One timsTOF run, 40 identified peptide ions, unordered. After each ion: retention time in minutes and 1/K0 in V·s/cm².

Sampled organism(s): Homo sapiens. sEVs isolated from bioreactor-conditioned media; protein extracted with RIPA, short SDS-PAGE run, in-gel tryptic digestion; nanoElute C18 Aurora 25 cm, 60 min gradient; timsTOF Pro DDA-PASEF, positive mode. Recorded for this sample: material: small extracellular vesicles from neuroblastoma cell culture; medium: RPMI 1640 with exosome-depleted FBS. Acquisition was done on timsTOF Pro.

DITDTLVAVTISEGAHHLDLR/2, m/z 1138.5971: 50.5 min, 1/K0 1.384
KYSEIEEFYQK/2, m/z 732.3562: 23.6 min, 1/K0 0.994
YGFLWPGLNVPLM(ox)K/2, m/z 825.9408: 53.4 min, 1/K0 1.112
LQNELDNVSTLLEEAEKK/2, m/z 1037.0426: 43.8 min, 1/K0 1.215
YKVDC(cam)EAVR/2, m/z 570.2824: 12.0 min, 1/K0 0.885
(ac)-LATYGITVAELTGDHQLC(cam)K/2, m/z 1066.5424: 44.9 min, 1/K0 1.306
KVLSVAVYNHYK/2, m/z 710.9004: 17.0 min, 1/K0 1.025
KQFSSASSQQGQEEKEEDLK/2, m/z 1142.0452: 10.6 min, 1/K0 1.177
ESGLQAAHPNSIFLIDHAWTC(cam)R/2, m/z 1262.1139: 38.5 min, 1/K0 1.283
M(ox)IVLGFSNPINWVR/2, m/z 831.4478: 52.2 min, 1/K0 1.062
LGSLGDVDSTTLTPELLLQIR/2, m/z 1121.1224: 56.2 min, 1/K0 1.242
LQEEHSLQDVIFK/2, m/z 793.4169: 31.6 min, 1/K0 1.075
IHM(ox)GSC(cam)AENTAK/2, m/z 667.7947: 8.9 min, 1/K0 0.925
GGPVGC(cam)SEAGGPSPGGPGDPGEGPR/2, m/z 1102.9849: 18.4 min, 1/K0 1.133
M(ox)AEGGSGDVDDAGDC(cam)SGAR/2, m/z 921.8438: 10.9 min, 1/K0 1.058
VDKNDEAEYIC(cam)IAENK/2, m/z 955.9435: 25.4 min, 1/K0 1.122
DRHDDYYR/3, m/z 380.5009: 9.3 min, 1/K0 0.704
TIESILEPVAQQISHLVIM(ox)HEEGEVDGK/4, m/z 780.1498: 57.5 min, 1/K0 0.981
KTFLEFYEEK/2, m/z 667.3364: 30.9 min, 1/K0 0.977
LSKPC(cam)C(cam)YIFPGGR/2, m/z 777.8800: 26.1 min, 1/K0 1.027
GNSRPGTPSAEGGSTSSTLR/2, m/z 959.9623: 11.2 min, 1/K0 1.098
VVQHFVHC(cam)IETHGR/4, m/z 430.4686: 13.9 min, 1/K0 0.737
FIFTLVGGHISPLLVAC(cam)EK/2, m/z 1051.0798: 50.9 min, 1/K0 1.284
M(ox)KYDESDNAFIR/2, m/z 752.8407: 18.7 min, 1/K0 1.008
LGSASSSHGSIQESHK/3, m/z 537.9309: 8.1 min, 1/K0 0.835
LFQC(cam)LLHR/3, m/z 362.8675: 26.9 min, 1/K0 0.683
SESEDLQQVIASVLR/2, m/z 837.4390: 55.6 min, 1/K0 1.060
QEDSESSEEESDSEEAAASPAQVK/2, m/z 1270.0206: 17.7 min, 1/K0 1.187
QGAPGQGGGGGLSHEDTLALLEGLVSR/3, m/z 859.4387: 49.4 min, 1/K0 0.978
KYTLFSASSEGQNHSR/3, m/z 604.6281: 14.6 min, 1/K0 0.897
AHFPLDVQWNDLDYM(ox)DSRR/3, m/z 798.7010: 38.3 min, 1/K0 0.956
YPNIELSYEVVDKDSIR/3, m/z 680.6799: 37.2 min, 1/K0 0.908
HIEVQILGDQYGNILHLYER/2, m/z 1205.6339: 44.9 min, 1/K0 1.366
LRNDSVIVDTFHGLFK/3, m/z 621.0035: 41.6 min, 1/K0 0.912
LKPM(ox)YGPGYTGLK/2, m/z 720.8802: 19.6 min, 1/K0 0.995
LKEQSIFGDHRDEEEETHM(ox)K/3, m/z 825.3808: 13.3 min, 1/K0 0.968
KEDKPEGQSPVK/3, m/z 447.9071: 9.0 min, 1/K0 0.791
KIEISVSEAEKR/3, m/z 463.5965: 15.3 min, 1/K0 0.790
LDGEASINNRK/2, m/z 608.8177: 10.0 min, 1/K0 0.921
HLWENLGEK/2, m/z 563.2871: 20.8 min, 1/K0 0.889